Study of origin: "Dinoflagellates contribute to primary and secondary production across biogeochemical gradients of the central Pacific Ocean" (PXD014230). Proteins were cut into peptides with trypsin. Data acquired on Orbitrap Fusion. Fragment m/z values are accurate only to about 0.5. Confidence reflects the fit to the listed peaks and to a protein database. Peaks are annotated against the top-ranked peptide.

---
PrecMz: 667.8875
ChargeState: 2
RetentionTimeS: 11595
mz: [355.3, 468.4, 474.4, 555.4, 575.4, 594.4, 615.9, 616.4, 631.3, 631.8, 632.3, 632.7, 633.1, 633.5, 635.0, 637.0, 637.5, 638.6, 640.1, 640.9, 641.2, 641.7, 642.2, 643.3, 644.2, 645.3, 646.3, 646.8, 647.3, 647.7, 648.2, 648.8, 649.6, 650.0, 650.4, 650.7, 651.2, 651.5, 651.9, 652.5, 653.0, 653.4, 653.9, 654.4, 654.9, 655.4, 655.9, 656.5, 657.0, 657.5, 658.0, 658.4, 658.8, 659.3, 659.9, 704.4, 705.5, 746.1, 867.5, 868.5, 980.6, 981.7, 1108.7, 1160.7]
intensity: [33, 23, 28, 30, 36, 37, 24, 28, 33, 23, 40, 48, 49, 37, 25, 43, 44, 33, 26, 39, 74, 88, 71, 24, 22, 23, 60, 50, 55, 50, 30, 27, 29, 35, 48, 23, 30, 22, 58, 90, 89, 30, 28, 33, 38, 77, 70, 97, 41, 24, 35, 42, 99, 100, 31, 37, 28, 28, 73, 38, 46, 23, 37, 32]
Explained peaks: 658.8 is prec-H2O^2; 867.5 is y7; 980.6 is y8; 868.5 is y7 M+1; 1108.7 is y9; 704.4 is y6; 575.4 is y5; 631.3 is b5; 355.3 is b3; 1160.7 is b10; 474.4 is y4; 468.4 is b4; 981.7 is y8 M+1
Candidate peptides:
#1 IIQLYETSIVR (firm)
Modified residues: none
Molecular formula: C61H103N15O18
Error: -0.1 ppm
Matched intensity: 19%
Cleavages seen: 7 of 10
Observed mass: 1333.760 Da
Order taken from the database: S8-V10